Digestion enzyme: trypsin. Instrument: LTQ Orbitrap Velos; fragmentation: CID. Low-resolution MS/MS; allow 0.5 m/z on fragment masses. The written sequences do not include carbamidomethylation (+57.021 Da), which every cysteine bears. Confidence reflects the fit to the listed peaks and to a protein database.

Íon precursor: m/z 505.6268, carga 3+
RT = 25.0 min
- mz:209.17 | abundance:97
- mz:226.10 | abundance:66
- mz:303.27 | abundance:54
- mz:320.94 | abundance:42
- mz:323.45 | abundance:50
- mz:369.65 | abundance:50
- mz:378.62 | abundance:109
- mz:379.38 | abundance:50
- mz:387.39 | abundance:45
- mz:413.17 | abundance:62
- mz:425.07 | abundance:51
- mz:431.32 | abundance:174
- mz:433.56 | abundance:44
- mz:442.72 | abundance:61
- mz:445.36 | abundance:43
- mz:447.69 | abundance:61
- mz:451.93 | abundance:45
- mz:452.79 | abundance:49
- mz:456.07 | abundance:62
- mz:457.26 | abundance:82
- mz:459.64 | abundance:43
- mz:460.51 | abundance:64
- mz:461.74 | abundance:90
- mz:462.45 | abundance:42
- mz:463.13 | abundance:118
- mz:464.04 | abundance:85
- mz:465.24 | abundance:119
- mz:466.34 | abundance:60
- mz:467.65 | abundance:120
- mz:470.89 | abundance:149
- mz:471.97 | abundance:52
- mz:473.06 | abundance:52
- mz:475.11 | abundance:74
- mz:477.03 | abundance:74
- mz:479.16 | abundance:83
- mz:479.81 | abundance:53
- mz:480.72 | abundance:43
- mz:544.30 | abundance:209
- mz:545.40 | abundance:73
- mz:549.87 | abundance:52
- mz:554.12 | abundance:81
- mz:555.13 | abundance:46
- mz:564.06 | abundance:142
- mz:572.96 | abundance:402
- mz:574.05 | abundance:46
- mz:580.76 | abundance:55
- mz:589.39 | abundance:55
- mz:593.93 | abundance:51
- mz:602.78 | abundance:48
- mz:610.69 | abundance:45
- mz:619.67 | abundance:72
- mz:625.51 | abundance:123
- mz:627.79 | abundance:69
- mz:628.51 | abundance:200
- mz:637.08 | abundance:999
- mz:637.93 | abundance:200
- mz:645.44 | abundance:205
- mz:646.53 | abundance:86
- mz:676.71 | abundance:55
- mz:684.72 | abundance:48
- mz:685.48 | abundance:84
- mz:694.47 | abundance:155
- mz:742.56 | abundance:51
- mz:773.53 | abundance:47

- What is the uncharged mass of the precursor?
  Taking the proton mass 1.00728 off the m/z and then multiplying by 3 gives 1513.859 Da.

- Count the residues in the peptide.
  A total of 12 residues.

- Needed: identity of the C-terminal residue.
  Lysine (K)

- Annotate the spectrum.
  303.27 y2 +RK; 431.32 y3 +Q; 544.30 y4 +I; 645.44 y5 +T; 773.53 y6 +Q; 572.96 y9++ +ELE; 637.08 y10++ +K; 742.56 b6; 457.26 b11+++; 564.06 y9-H2O++; 545.40 y4 isotope; 646.53 y5 isotope

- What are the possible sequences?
  NKKELEQTIQRK, 0.99

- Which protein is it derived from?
  Myosin heavy chain, muscle (Mhc, P05661), residues 1071 to 1082 (shared; other genes: 2).